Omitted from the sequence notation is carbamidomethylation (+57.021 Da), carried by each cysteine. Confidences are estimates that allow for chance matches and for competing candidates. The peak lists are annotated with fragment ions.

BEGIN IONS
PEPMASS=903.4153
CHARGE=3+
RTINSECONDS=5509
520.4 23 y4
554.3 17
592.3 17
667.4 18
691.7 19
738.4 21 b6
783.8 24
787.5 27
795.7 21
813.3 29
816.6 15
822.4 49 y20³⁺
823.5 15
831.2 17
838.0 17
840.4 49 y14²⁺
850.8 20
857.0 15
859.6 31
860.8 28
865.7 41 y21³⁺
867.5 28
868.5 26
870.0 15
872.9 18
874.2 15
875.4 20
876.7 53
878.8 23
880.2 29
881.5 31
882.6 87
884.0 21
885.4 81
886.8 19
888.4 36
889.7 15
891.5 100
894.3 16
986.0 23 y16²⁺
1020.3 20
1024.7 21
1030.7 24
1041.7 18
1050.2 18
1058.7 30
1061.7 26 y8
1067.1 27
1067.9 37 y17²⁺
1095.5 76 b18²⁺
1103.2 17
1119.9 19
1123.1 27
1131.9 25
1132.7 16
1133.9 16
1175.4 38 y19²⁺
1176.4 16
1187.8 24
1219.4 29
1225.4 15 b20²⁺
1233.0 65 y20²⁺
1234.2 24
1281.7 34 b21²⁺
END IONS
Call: NEDSEYYKAFQ[Deamidated]EAAEHFQPYIK
Conf.: low, 55%
Close rivals: NEDSEYYKAFQEAAEHFQ[Deamidated]PYIK (very low, 20%); NEDSEYYKAFQEAAEHFQPYIK isolated at M+1 (very low, 5%); another sequence or form (very low, 20%)

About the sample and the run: Organism of origin: Mus musculus. Protein digestion was performed with trypsin. Measured on LTQ Orbitrap Elite (CID). Fragment m/z values are accurate only to about 0.5.